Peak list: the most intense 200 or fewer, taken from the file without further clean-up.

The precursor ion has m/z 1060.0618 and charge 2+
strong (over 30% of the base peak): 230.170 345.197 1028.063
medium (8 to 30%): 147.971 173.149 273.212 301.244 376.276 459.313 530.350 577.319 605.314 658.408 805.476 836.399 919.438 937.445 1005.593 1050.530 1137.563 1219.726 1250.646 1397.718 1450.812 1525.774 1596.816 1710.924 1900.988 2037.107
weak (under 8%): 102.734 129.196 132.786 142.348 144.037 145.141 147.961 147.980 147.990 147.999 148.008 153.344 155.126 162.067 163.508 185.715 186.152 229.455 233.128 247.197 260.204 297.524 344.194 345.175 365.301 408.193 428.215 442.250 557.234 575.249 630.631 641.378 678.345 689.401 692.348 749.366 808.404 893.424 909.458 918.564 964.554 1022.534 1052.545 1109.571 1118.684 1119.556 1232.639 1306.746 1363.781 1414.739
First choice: [TMT6plex]-DPYSGSTISLFQAM[Oxidation]K[TMT6plex]
Confidence: 99%
Competing matches: none in contention
Modified residues: a TMT 6/10/11-plex tag on the N-terminus, oxidation on M14 and a TMT 6/10/11-plex tag on K15; Cleavages seen: 14 of 14; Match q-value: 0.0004; Stretches of unproven order: none
Ion assignments: 230.170 intact tag | 345.197 b1+ | 376.276 y1+ | 442.250 b2+ | 459.313 y2-CH4SO+ | 530.350 y3-CH4SO+ | 577.319 a3+ | 605.314 b3+ | 658.408 y4-CH4SO+ | 692.348 b4+ | 749.366 b5+ | 805.476 y5-CH4SO+ | 808.404 a6+ | 836.399 b6+ | 909.458 a7+ | 918.564 y6-CH4SO+ | 919.438 b7-H2O+ | 937.445 b7+ | 1005.593 y7-CH4SO+ | 1022.534 a8+ | 1028.063 p-CH4SO++ | 1050.530 b8+ | 1109.571 a9+ | 1118.684 y8-CH4SO+ | 1119.556 b9-H2O+ | 1137.563 b9+ | 1219.726 y9-CH4SO+ | 1232.639 b10-H2O+ | 1250.646 b10+ | 1363.781 y11-CH4SO+ | 1397.718 b11+ | 1450.812 y12-CH4SO+ | 1525.774 b12+ | 1596.816 b13+ | 1710.924 y14-CH4SO+

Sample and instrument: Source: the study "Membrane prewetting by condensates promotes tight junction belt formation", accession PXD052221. The sample was prepared from Canis lupus familiaris. Sample details: strain: MDCK-II. The protease used was trypsin. The peptides were measured on Orbitrap Fusion Lumos.